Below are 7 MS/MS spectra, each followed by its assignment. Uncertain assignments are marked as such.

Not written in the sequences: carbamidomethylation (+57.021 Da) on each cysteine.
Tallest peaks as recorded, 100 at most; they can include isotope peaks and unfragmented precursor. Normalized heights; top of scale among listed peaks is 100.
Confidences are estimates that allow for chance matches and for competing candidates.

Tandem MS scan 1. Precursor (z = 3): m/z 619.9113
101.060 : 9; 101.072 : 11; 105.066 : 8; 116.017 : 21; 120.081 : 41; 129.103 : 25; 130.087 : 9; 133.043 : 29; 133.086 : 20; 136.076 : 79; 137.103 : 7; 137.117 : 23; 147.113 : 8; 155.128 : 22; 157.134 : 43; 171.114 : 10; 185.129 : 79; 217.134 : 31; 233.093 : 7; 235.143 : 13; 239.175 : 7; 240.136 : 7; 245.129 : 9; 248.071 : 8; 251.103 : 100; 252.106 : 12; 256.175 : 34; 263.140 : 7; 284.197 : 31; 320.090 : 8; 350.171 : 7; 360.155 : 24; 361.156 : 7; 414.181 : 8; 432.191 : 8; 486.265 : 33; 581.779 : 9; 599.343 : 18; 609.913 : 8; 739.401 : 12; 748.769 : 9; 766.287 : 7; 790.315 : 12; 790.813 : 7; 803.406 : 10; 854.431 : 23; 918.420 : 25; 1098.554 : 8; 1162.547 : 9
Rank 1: no reliable match

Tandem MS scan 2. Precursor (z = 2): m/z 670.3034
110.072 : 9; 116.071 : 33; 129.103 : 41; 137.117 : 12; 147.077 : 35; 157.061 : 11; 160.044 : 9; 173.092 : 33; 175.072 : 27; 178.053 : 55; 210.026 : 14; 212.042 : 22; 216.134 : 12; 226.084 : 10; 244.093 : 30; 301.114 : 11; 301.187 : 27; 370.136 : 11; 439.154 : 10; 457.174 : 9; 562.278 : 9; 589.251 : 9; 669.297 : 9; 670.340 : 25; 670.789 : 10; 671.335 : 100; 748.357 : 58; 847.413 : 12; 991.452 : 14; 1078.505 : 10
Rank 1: no confident match

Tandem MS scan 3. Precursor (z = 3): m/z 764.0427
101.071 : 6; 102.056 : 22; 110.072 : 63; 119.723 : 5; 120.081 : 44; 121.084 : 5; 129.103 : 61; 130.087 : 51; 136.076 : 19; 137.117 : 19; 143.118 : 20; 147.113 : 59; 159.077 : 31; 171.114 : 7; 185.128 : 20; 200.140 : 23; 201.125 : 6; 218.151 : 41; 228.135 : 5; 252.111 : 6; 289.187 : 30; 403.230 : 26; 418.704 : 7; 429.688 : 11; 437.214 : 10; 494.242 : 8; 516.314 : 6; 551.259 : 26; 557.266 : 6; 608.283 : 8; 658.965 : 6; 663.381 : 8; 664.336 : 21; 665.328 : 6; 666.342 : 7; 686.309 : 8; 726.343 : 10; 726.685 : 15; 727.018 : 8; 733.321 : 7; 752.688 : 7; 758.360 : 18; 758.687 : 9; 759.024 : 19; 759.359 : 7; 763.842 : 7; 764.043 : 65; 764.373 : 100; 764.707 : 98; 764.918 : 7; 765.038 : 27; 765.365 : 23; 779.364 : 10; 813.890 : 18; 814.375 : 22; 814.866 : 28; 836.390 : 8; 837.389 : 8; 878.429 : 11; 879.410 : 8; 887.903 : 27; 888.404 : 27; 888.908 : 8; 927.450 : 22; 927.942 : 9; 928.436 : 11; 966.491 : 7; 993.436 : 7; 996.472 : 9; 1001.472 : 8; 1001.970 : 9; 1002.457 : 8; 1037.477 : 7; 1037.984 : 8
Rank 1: no confident match

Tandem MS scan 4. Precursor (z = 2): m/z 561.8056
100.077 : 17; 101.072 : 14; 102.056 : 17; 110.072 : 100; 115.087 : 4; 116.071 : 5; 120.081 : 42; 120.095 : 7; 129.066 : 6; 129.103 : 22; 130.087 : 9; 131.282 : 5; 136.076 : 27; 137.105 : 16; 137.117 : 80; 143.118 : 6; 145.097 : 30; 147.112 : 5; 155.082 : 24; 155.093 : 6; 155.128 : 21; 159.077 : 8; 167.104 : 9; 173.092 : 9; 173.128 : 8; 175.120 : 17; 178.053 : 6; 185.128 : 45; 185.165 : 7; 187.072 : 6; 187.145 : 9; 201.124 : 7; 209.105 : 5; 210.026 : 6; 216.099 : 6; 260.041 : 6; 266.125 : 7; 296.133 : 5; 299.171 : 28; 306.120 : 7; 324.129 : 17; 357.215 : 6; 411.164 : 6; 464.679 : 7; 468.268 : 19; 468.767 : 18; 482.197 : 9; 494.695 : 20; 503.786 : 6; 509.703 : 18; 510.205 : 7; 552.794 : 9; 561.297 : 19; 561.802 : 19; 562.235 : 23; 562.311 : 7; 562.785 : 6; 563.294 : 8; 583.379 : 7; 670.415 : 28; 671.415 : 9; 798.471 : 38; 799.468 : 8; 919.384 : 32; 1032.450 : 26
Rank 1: unknown

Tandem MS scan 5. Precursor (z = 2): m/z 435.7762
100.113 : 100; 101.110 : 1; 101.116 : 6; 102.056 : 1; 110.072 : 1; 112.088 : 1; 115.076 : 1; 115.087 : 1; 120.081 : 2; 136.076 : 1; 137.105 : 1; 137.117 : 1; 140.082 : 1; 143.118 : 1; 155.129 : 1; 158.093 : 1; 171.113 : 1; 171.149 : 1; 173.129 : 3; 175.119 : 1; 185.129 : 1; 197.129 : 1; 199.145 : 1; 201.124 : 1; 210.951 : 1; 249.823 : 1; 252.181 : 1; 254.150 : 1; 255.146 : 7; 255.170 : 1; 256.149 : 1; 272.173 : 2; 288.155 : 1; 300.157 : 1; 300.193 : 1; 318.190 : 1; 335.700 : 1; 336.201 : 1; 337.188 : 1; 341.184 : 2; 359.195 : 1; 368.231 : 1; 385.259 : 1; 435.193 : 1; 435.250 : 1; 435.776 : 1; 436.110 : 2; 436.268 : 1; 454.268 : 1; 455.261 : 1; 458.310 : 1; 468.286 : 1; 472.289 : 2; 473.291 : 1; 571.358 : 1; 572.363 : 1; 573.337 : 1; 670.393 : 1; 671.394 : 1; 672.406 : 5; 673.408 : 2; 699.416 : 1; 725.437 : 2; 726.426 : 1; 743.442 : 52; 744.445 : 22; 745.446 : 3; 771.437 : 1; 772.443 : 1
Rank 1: none found

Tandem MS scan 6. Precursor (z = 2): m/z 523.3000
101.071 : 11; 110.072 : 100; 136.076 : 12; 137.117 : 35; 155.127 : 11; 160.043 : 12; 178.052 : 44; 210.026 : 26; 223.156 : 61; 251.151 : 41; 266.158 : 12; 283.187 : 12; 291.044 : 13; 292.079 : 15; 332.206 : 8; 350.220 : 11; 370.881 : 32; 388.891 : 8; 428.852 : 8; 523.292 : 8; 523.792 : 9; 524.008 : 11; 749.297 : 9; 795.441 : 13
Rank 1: no peptide assigned

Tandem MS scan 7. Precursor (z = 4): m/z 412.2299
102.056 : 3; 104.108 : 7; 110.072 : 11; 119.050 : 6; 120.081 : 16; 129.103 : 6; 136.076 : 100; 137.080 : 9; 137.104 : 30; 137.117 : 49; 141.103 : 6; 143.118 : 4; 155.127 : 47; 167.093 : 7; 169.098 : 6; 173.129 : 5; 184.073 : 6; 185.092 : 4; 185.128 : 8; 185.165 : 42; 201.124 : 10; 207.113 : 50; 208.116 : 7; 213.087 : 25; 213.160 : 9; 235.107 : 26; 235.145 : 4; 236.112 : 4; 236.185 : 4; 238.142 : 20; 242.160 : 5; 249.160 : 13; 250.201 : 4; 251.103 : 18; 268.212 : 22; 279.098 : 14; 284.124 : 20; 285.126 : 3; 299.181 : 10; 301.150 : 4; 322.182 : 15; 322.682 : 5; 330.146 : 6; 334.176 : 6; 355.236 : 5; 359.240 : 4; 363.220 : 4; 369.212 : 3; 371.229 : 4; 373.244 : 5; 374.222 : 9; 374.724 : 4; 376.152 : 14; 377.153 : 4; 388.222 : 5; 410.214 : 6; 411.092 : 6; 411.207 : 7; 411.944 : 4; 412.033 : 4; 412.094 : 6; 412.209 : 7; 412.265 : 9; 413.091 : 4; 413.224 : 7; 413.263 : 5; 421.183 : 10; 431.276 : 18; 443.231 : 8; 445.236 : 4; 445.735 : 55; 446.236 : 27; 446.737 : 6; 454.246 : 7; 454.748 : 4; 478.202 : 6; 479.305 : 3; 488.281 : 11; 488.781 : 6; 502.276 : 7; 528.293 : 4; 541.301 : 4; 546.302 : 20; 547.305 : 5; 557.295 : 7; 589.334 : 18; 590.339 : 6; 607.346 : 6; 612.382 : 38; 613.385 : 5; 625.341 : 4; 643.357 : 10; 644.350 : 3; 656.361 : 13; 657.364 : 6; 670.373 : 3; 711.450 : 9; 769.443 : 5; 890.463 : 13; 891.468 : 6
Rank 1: LLLSSELGWVSAAGSR
Confidence: about even, 40%
Lower-ranked matches: anything else (about even, 60%)
Fragment annotation: {"890.463": "y9", "445.735": "y9^2", "502.276": "y10^2", "643.357": "b6", "443.231": "y5-H2O", "102.056": "immonium E", "446.236": "y9^2 isotope", "446.737": "y9^2 2nd isotope", "891.468": "y9 isotope"}

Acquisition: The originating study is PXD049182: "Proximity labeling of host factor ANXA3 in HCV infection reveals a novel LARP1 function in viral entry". Sample details: organism: Homo sapiens; hepatitis C virus; strain: Huh7.5; material: cell lysate streptavidin pull-down; extract: biotinylated proteins, streptavidin enrichment, in-gel trypsin digest. The digesting enzyme was trypsin. Instrument: Q Exactive, HCD.